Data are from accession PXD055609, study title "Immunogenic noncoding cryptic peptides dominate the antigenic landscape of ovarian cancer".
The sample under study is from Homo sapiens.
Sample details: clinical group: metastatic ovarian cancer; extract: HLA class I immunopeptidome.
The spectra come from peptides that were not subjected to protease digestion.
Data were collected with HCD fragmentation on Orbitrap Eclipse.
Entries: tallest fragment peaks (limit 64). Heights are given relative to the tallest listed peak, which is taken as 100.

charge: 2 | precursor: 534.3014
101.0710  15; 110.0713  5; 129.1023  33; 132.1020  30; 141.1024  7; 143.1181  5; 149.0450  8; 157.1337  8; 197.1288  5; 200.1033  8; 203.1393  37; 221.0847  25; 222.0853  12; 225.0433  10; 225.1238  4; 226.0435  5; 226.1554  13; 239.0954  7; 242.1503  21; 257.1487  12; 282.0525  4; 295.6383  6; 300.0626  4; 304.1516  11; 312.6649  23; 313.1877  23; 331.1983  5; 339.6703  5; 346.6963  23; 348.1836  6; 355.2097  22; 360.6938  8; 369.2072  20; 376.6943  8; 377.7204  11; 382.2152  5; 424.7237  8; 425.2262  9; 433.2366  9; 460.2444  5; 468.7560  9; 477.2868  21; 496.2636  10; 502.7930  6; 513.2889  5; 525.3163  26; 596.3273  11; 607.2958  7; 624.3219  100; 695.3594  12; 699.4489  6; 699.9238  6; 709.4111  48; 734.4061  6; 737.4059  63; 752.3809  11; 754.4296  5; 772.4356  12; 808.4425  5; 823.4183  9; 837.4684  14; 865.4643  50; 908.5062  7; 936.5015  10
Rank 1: GPRNAQIQAL
ID confidence: 99%
Modifications: none
Molecular formula: C45H78N16O14
Monoisotopic mass: 1066.5883 Da
Bond coverage: 6 of 9
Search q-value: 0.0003
Protein: Neurotrophin receptor-interacting factor homolog (ZNF274, Q96GC6)
Protein positions: 122-131
Organism: Homo sapiens
Neutral mass: 1066.588 Da
Annotated peaks:
101.0710  immonium Q
132.1020  y1
200.1033  int. AQ
203.1393  y2
242.1503  int. QI
304.1516  b6-NH3²⁺
312.6649  b6²⁺
313.1877  y3-H2O
331.1983  y3
360.6938  b7-NH3²⁺
369.2072  b7²⁺
424.7237  b8-NH3²⁺
425.2262  b4
433.2366  b8²⁺
460.2444  b9-NH3²⁺
468.7560  b9²⁺
496.2636  b5
596.3273  a6
607.2958  b6-NH3
624.3219  b6
709.4111  a7
737.4059  b7
837.4684  a8
865.4643  b8
908.5062  a9
936.5015  b9